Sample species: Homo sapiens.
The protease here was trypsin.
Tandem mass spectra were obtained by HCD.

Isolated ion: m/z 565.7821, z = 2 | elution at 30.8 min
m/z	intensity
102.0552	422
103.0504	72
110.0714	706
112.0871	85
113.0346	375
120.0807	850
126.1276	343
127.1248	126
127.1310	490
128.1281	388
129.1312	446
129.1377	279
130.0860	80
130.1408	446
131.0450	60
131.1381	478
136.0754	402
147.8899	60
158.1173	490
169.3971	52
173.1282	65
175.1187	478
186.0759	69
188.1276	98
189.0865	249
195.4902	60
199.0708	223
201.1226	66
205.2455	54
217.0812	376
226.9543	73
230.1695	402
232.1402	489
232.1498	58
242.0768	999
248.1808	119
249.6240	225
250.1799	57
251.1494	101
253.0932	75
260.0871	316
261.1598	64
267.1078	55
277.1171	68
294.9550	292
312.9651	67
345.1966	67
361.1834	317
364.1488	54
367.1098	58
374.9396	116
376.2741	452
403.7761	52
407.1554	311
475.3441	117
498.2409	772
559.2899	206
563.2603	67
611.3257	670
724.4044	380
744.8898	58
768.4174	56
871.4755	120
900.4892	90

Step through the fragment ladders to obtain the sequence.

Precursor record: m/z 565.7821 | charge 2+ | neutral mass 1129.550 Da.

y series, C-terminal residue first, counted from water plus a proton (19.018):
y1 175.1187: +156.1009 = R
y2 232.1402: +57.0215 = G
y3 361.1834: +129.0432 = E
y4 498.2409: +137.0575 = H
y5 611.3257: +113.0848 = L/I
y6 724.4044: +113.0787 = L/I
y7 871.4755: +147.0711 = F
Taking the last y ion from MH+ leaves 259.08 = a gap that may be C(+57.02) + V, or M + Q (this step gives no order)

The b ladder begins at 1.007 (a proton) and is read from the N-terminus:
b1 131.0450: +130.0377 = S with the terminal +43.01
b2 260.0871: +129.0421 = E
b3 407.1554: +147.0683 = F

The matching sequence is [+43.0058]-SEFLLHEGR, which has a calculated mass of 1129.552 Da. Note that the steps do not separate L from I.

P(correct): 99%
Peak identities: E immonium 102.0552 | a1 103.0504 | H immonium 110.0714 | R-NH3 immonium 112.0871 | F immonium 120.0807 | b1 131.0450 | y1 175.1187 | y2 232.1402 | b2-H2O 242.0768 | y4^2 249.6240 | int LH 251.1494 | b2 260.0871 | int FL 261.1598 | int HE 267.1078 | int EF 277.1171 | y3 361.1834 | b3 407.1554 | y4 498.2409 | y5 611.3257 | y6 724.4044 | y7 871.4755